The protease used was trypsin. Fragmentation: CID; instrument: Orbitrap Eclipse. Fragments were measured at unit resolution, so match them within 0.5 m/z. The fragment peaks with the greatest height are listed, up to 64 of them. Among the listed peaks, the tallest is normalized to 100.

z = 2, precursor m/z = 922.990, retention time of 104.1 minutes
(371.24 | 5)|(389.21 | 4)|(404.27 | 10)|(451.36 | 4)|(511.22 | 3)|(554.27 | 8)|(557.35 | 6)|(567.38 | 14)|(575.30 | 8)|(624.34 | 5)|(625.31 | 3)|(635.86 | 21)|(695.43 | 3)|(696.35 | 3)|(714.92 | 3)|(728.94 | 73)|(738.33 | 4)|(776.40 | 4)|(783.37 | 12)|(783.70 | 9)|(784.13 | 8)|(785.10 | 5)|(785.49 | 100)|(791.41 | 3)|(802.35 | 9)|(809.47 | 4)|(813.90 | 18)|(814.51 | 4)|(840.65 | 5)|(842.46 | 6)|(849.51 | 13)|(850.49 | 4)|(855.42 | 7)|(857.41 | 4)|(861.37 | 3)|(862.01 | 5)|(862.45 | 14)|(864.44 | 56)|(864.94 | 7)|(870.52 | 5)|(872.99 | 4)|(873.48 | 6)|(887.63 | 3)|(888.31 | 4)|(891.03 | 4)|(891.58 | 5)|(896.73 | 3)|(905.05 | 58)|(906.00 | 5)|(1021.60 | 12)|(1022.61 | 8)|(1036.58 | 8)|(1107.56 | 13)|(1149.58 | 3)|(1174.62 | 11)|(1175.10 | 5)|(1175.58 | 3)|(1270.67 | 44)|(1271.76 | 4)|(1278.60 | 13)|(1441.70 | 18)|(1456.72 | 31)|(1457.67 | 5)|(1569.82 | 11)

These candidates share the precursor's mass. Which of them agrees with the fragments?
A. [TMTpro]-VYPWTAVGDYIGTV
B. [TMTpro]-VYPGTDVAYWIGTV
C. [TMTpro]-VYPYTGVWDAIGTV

B, which is [TMTpro]-VYPGTDVAYWIGTV. Ion matches (b and y): 9 for A, 13 for B and 9 for C.

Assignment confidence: confident, 99%
Annotation: 371.24 (y4-H2O), 389.21 (y4), 404.27 (b1), 557.35 (y5-H2O), 567.38 (b2), 575.30 (y5), 738.33 (y6), 791.41 (y7-H2O), 809.47 (y7), 1036.58 (b7), 1107.56 (b8), 1270.67 (b9), 1271.76 (b9 13C), 1278.60 (y12), 1441.70 (y13), 1456.72 (b10), 1457.67 (b10 13C), 1569.82 (b11)